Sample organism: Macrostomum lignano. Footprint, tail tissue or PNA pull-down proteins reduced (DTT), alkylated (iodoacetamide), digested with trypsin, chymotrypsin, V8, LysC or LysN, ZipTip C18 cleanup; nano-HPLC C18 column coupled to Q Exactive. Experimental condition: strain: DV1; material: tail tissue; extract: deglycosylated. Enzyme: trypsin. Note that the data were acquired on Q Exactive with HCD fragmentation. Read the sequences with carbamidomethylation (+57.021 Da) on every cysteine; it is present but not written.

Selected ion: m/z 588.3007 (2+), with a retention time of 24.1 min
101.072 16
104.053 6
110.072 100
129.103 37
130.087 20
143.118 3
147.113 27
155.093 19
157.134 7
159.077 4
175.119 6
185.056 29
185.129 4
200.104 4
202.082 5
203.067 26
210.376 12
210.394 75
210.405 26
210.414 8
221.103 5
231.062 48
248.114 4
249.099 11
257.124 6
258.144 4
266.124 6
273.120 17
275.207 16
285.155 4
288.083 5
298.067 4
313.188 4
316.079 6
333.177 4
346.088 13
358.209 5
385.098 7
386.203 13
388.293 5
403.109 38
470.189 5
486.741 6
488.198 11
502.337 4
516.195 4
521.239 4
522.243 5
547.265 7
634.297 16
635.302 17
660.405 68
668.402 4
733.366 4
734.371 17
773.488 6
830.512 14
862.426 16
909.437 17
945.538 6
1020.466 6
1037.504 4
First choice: DDDGIASNLKK
Conf.: 99%
Chemical formula: C48H82N14O20
Theoretical neutral mass: 1174.5830 Da
Mass error: +3.3 ppm
Cleavages seen: 8 of 10
Precursor neutral mass: 1174.587 Da
Residues whose order the peaks leave open: A6-S7
Ions assigned: y1-18 129.10, y1-17 130.09, y1 147.11, a2 203.07, b2 231.06, internal-ASN 273.12, y2 275.21, internal-DDG 288.08, b3 346.09, b4-18 385.10, internal-IASN 386.20, y3 388.29, b4 403.11, a5 488.20, y4 502.34, b5 516.20, y6 660.41, y7 773.49, y8 830.51, y9 945.54
Likely co-fragmented peptide: IAQQVSPSGMR (2+, m/z 587.31): y1 175.12, b2 185.13, b3 313.19, y5 547.27, y6 634.30, y7 733.37